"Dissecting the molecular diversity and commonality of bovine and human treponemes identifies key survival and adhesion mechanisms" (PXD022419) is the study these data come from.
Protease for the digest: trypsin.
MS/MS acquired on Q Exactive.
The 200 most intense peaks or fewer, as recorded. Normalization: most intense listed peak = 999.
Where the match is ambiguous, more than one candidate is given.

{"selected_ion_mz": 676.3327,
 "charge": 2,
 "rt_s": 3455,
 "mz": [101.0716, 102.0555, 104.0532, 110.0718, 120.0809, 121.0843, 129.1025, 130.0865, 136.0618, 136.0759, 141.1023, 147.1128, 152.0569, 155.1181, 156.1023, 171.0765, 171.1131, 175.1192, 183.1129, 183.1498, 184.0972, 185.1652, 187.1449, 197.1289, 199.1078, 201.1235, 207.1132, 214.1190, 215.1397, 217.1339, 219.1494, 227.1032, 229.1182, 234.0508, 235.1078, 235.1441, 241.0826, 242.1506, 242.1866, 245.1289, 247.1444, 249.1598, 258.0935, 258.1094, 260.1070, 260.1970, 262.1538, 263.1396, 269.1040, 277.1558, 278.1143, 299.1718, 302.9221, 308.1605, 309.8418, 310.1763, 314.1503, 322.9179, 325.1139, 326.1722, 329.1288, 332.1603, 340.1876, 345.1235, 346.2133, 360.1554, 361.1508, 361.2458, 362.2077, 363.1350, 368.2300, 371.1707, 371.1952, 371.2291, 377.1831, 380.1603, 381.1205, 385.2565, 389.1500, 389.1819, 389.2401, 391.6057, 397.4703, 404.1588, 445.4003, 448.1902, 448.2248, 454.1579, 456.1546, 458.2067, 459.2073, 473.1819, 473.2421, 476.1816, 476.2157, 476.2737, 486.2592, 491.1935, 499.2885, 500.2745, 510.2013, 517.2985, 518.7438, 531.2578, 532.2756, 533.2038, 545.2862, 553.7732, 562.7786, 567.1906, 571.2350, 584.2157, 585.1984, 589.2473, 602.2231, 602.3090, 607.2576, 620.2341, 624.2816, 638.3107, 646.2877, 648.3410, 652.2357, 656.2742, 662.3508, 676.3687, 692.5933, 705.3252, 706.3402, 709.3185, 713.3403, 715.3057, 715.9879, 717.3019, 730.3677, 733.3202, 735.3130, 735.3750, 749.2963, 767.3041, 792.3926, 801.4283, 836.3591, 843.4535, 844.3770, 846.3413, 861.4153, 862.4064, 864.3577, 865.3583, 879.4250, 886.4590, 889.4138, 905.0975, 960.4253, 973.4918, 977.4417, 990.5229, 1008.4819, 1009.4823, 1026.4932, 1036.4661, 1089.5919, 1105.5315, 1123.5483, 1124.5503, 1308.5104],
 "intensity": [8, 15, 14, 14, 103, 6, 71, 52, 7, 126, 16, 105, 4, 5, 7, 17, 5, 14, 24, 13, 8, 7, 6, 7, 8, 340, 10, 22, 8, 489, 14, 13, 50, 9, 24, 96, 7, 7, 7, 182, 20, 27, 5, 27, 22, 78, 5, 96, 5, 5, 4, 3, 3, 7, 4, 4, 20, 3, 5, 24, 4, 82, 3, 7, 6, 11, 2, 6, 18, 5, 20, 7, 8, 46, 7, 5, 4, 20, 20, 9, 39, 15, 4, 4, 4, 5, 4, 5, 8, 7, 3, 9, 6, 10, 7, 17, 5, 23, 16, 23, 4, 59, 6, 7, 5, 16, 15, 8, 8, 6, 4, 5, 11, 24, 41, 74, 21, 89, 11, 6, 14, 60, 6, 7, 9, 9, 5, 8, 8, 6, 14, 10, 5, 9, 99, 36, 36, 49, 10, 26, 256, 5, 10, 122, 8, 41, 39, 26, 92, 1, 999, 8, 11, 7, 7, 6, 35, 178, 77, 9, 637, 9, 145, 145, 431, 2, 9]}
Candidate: DLPFSGSMQEIK - near certain, 99%
PTMs: none
Formula: C59H94N14O20S
Monoisotopic mass: 1350.6490 Da
Intensity explained: 68%
Protein match: Signal peptidase I (lepB, A0AAE6M7P8)
Protein positions: 177-188
Precursor neutral mass: 1350.651 Da
Residues the ladder does not order: D1-L2
Assigned peaks: 101.0716 -> Imm-Q, 102.0555 -> Imm-E, 104.0532 -> Imm-M, 120.0809 -> Imm-F, 121.0843 -> Imm-F isotope, 129.1025 -> y1-H2O, 130.0865 -> y1-NH3, 147.1128 -> y1, 201.1235 -> a2, 207.1132 -> internal FS-CO, 217.1339 -> internal PF-CO, 229.1182 -> b2, 235.1078 -> internal FS, 242.1866 -> y2-H2O, 245.1289 -> internal PF, 258.1094 -> internal QE, 260.1070 -> internal MQ, 260.1970 -> y2, 308.1605 -> b3-H2O, 314.1503 -> internal PFS-H2O, 326.1722 -> b3, 332.1603 -> internal PFS, 363.1350 -> internal SGSM, 371.1952 -> internal QEI, 371.2291 -> y3-H2O, 389.1500 -> internal MQE, 389.1819 -> internal PFSG, 389.2401 -> y3, 404.1588 -> internal GSMQ, 473.2421 -> b4, 476.1816 -> internal SMQE, 476.2157 -> internal PFSGS, 499.2885 -> y4-H2O, 500.2745 -> y4-NH3, 517.2985 -> y4, 607.2576 -> internal PFSGSM, 648.3410 -> y5, 735.3750 -> y6, 792.3926 -> y7, 861.4153 -> y8-H2O, 862.4064 -> y8-NH3, 879.4250 -> y8, 1008.4819 -> y9-H2O, 1009.4823 -> y9-H2O isotope, 1026.4932 -> y9, 1105.5315 -> y10-H2O, 1123.5483 -> y10, 1124.5503 -> y10 isotope
Probable co-eluting peptide: YVVFLQGC(+57.02)PLR [z=2] - 175.1192 -> y1, 263.1396 -> b2, 362.2077 -> b3, 385.2565 -> y3, 545.2862 -> y4, 602.3090 -> y5, 730.3677 -> y6, 843.4535 -> y7, 990.5229 -> y8, 1089.5919 -> y9